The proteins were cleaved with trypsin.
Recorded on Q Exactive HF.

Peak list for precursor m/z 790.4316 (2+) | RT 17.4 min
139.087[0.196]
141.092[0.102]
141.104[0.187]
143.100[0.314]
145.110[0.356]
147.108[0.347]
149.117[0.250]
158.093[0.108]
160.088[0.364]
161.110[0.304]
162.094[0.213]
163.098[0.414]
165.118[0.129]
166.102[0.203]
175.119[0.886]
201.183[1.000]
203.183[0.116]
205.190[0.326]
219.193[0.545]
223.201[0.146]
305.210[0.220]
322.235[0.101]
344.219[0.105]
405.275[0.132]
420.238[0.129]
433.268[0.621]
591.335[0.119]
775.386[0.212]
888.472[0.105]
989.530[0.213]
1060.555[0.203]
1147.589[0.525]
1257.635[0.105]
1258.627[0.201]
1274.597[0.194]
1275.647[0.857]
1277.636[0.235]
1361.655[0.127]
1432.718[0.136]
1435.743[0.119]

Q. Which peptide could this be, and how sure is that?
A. (itraq8)-QSATINNQLMR
Certainty: 0.99

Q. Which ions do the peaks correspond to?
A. y1-NH3 at 158.093, y1 at 175.119, intact tag at 305.210, a1 at 405.275, b1 at 433.268, b3 at 591.335, y6 at 775.386, y7 at 888.472, y8 at 989.530, y9 at 1060.555, y10 at 1147.589

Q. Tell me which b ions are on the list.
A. b1 and b3.

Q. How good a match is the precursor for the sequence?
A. With a calculated m/z of 790.4300, the error comes to +2.0 ppm.